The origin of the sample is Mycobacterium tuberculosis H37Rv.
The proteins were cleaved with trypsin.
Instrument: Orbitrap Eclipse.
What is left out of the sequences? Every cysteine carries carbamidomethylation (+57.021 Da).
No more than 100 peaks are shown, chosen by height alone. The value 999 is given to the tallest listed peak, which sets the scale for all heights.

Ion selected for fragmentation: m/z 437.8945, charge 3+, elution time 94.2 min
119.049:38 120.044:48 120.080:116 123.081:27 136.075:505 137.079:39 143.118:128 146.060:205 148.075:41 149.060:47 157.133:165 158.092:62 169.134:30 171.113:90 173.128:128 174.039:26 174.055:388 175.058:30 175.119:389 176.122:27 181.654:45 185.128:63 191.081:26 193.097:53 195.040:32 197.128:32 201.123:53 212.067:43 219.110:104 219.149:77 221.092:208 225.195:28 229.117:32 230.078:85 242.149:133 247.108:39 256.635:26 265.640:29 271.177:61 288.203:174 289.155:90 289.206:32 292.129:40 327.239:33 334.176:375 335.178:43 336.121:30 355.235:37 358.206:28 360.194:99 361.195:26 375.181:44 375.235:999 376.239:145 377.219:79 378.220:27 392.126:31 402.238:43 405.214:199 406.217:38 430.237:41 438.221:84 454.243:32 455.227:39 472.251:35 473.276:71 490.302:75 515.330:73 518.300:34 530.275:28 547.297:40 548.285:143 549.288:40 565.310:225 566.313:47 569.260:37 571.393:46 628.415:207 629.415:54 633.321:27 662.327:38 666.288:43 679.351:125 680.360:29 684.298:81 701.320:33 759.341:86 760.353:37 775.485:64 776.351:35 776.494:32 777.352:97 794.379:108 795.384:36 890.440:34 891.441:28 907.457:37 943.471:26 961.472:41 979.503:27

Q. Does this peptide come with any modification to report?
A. Yes, specifically oxidation to kynurenine on W8.

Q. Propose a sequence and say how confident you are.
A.
1. YGLALDNW(+3.99)SIR: very likely

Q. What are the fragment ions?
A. {"136.075": "immonium Y", "137.079": "immonium Y+i", "143.118": "int(GL-28)", "157.133": "int(LA-28)", "158.092": "y1-17", "171.113": "int(GL)", "173.128": "int(SI-28)", "175.119": "y1", "176.122": "y1+i", "185.128": "int(LA)", "193.097": "a2", "201.123": "int(SI)", "221.092": "b2", "229.117": "int(LD)", "230.078": "int(DN)", "242.149": "int(GLA)", "271.177": "y2-17", "288.203": "y2", "289.206": "y2+i", "334.176": "b3", "335.178": "b3+i", "355.235": "int(GLAL)", "358.206": "y3-17", "375.235": "y3", "376.239": "y3+i", "377.219": "a4", "378.220": "a4+i", "405.214": "b4", "406.217": "b4+i", "490.302": "a5", "518.300": "b5", "547.297": "y4-18", "548.285": "y4-17", "549.288": "y4-17+i", "565.310": "y4", "566.313": "y4+i", "633.321": "b6", "662.327": "y5-17", "679.351": "y5", "680.360": "y5+i", "777.352": "y6-17", "794.379": "y6", "795.384": "y6+i", "890.440": "y7-17", "891.441": "y7-17+i", "907.457": "y7", "961.472": "y8-17"}

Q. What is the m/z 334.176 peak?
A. m/z 334.176 = b3; the first 3 residues (YGL), charge 1+.

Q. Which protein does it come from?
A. Probable enoyl-CoA hydratase EchA6 (echA6, P9WNP1), residues 126 to 136.